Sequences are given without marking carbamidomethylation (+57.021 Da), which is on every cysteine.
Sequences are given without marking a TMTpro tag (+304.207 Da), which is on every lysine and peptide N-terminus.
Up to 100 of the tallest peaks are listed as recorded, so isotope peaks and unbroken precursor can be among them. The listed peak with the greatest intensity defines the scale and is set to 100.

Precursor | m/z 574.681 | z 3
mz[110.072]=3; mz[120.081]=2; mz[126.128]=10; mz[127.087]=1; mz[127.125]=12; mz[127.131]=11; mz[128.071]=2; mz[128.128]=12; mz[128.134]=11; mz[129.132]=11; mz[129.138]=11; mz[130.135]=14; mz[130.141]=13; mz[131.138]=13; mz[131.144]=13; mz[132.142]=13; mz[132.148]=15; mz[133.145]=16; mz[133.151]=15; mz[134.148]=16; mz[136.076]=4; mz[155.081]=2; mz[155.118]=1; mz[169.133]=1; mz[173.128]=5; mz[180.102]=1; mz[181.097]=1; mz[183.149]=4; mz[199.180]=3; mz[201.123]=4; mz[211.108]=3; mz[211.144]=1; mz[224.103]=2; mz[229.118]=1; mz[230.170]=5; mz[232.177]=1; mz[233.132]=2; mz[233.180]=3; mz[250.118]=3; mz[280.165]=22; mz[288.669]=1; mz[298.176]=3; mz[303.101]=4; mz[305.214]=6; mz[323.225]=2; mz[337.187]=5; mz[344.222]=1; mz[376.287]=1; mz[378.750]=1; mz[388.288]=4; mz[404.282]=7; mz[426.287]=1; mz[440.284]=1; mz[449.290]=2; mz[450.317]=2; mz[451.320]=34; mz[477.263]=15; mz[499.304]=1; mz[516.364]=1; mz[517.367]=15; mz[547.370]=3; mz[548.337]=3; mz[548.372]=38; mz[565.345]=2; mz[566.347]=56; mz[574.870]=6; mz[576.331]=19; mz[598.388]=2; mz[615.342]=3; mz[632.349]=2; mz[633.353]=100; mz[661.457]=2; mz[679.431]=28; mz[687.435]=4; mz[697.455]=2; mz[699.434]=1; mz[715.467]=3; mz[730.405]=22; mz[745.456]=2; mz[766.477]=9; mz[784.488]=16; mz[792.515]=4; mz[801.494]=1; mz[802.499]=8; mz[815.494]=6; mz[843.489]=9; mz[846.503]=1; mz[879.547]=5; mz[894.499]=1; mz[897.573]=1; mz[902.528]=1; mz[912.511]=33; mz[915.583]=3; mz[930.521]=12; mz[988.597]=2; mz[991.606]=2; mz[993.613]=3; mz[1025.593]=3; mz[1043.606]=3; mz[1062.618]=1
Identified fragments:
m/z 126.128: reporter
m/z 127.087: GP-CO internal
m/z 127.125: reporter
m/z 127.131: reporter
m/z 128.128: reporter
m/z 128.134: reporter
m/z 129.132: reporter
m/z 129.138: reporter
m/z 130.135: reporter
m/z 130.141: reporter
m/z 131.138: reporter
m/z 131.144: reporter
m/z 132.142: reporter
m/z 132.148: reporter
m/z 133.145: reporter
m/z 133.151: reporter
m/z 134.148: reporter
m/z 155.081: GP internal
m/z 173.128: LS-CO internal
m/z 183.149: PL-CO internal
m/z 201.123: LS internal
m/z 211.144: PL internal
m/z 229.118: ID internal
m/z 280.165: PLS-H2O internal
m/z 298.176: PLS internal
m/z 305.214: tag ion
m/z 451.320: y1+
m/z 477.263: b2+
m/z 548.337: a3+
m/z 565.345: y8-NH3++
m/z 566.347: y2+
m/z 576.331: b3+
m/z 615.342: b4-H2O+
m/z 633.353: b4+
m/z 679.431: y3+
m/z 730.405: b5+
m/z 792.515: y4+
m/z 815.494: a6+
m/z 843.489: b6+
m/z 879.547: y5+
m/z 902.528: a7+
m/z 912.511: b7-H2O+
m/z 930.521: b7+
m/z 1025.593: b8-H2O+
m/z 1043.606: b8+
Rank 1: GDVGPLSLIDK, probability 99%
Mods: only the fixed ones
Chemical formula: C65[13C]14H134N14[15N]4O23
Explained intensity: 75%
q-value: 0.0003
Source protein: Reticulon (RTN1, A0A9F2WD47)
Protein's organism: Python bivittatus
Observed mass: 1721.021 Da

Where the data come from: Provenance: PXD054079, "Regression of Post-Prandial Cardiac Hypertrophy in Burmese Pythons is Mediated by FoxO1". Derived from Python bivittatus. Experimental condition: material: heart ventricle tissue; mixed: pooled feeding timepoints (TMT multiplex). Enzyme: trypsin. Run on Q Exactive HF-X. Multiply charged fragments may be listed at their singly charged m/z, since the data were charge-deconvoluted.